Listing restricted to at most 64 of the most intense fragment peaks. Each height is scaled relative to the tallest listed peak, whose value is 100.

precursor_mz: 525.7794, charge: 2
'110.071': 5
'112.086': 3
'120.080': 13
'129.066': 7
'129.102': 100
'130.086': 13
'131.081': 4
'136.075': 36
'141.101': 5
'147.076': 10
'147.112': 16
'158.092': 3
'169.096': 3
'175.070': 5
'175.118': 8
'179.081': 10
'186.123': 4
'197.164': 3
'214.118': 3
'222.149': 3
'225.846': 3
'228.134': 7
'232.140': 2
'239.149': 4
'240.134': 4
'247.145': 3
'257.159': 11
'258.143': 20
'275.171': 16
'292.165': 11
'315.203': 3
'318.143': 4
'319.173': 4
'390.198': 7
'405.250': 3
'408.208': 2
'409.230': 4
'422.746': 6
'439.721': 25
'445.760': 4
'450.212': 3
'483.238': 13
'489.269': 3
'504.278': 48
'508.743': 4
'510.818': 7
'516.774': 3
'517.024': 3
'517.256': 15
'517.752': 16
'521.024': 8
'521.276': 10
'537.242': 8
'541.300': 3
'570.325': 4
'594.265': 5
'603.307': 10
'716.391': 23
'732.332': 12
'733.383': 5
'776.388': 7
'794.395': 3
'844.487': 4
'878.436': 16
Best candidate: (carb)-YKLNVDQK (high, 90%)
PTMs: carbamylation on the N-terminus
Molecular formula: C46H75N13O15
Calculated monoisotopic mass: 1049.5506 Da
Intensity explained: 46%
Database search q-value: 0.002
Order taken from the database: none
Ions assigned: y_1-18 at 129.102, imm(Y) at 136.075, y_6 at 716.391, y_2-17 at 258.143, y_2 at 275.171, y_1 at 147.112, y_1-17 at 130.086, y_2-18 at 257.159, y_5 at 603.307, a_1 at 179.081, b_6 at 776.388, y_3 at 390.198, y_7^2 at 422.746, y_7 at 844.487, b_2-17 at 318.143, precursor-18^2 at 516.774, y_4 at 489.269

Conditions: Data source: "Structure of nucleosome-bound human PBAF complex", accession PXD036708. Sample from Homo sapiens. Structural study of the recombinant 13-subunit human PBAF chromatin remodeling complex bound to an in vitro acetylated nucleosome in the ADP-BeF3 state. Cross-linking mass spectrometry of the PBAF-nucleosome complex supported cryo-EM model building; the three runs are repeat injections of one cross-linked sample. Recorded for this sample: strain: Expi293F; material: purified recombinant PBAF complex bound to acetylated nucleosome; treatment: DSS cross-linking with ADP-BeF3. The protease used was trypsin. Precursors were fragmented using HCD; instrument: Q Exactive.